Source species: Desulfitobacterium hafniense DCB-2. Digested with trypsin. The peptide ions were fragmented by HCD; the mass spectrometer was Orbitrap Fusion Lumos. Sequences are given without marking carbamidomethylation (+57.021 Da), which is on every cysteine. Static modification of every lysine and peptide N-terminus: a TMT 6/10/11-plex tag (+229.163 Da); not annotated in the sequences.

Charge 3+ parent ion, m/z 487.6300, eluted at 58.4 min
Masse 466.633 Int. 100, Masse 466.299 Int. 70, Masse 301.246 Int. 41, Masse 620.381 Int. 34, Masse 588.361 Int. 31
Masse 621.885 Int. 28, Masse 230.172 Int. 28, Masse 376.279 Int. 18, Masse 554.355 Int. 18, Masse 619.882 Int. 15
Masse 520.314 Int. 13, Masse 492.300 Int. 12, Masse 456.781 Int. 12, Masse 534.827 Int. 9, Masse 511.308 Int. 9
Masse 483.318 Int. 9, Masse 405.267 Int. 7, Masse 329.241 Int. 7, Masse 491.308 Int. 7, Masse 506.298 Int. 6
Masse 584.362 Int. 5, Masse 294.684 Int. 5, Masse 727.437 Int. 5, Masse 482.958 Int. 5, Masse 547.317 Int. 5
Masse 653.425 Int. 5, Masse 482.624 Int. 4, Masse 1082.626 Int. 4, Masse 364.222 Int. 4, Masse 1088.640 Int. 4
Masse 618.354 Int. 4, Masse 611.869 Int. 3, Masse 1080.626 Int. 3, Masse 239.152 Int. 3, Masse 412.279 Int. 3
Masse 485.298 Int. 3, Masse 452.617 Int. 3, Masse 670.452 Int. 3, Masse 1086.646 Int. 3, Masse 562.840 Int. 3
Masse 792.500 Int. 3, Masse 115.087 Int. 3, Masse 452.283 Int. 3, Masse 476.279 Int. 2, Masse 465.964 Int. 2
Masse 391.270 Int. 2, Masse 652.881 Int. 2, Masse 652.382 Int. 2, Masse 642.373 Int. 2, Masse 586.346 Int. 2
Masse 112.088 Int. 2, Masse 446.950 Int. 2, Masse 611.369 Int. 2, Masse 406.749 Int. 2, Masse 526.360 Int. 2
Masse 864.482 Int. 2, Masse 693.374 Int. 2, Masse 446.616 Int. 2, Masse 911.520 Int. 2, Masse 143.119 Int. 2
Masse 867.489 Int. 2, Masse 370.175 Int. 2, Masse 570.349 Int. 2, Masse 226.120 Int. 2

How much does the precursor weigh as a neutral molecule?
1459.868 Da, from (m/z − 1.00728) × 3.

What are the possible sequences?
1) VM(+15.99)AAVRPDK [secure, 99%]

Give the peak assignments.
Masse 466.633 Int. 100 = precursor-64(3+) 13C, Masse 466.299 Int. 70 = precursor-64(3+), Masse 301.246 Int. 41 = a1, Masse 620.381 Int. 34 = n/a, Masse 588.361 Int. 31 = y3
Masse 621.885 Int. 28 = n/a, Masse 230.172 Int. 28 = whole tag, Masse 376.279 Int. 18 = y1, Masse 554.355 Int. 18 = b4-64, Masse 619.882 Int. 15 = n/a
Masse 520.314 Int. 13 = n/a, Masse 492.300 Int. 12 = n/a, Masse 456.781 Int. 12 = n/a, Masse 534.827 Int. 9 = n/a, Masse 511.308 Int. 9 = n/a
Masse 483.318 Int. 9 = b3-64, Masse 405.267 Int. 7 = n/a, Masse 329.241 Int. 7 = b1, Masse 491.308 Int. 7 = y2, Masse 506.298 Int. 6 = n/a
Masse 584.362 Int. 5 = n/a, Masse 294.684 Int. 5 = y3(2+), Masse 727.437 Int. 5 = y4-17, Masse 482.958 Int. 5 = n/a, Masse 547.317 Int. 5 = b3
Masse 653.425 Int. 5 = b5-64, Masse 482.624 Int. 4 = n/a, Masse 1082.626 Int. 4 = n/a, Masse 364.222 Int. 4 = y4-17(2+), Masse 1088.640 Int. 4 = n/a
Masse 618.354 Int. 4 = b4, Masse 611.869 Int. 3 = n/a, Masse 1080.626 Int. 3 = n/a, Masse 239.152 Int. 3 = n/a, Masse 412.279 Int. 3 = b2-64
Masse 485.298 Int. 3 = n/a, Masse 452.617 Int. 3 = n/a, Masse 670.452 Int. 3 = n/a, Masse 1086.646 Int. 3 = n/a, Masse 562.840 Int. 3 = n/a
Masse 792.500 Int. 3 = n/a, Masse 115.087 Int. 3 = n/a, Masse 452.283 Int. 3 = n/a, Masse 476.279 Int. 2 = b2, Masse 465.964 Int. 2 = n/a
Masse 391.270 Int. 2 = n/a, Masse 652.881 Int. 2 = n/a, Masse 652.382 Int. 2 = n/a, Masse 642.373 Int. 2 = n/a, Masse 586.346 Int. 2 = n/a
Masse 112.088 Int. 2 = immonium R-17, Masse 446.950 Int. 2 = n/a, Masse 611.369 Int. 2 = n/a, Masse 406.749 Int. 2 = n/a, Masse 526.360 Int. 2 = n/a
Masse 864.482 Int. 2 = n/a, Masse 693.374 Int. 2 = n/a, Masse 446.616 Int. 2 = n/a, Masse 911.520 Int. 2 = n/a, Masse 143.119 Int. 2 = n/a
Masse 867.489 Int. 2 = n/a, Masse 370.175 Int. 2 = n/a, Masse 570.349 Int. 2 = y3-18, Masse 226.120 Int. 2 = n/a

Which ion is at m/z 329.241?
The peak at m/z 329.241 comes from b1, that is, the first residue (V), charge 1+.

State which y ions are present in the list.
y1, y2 and y3.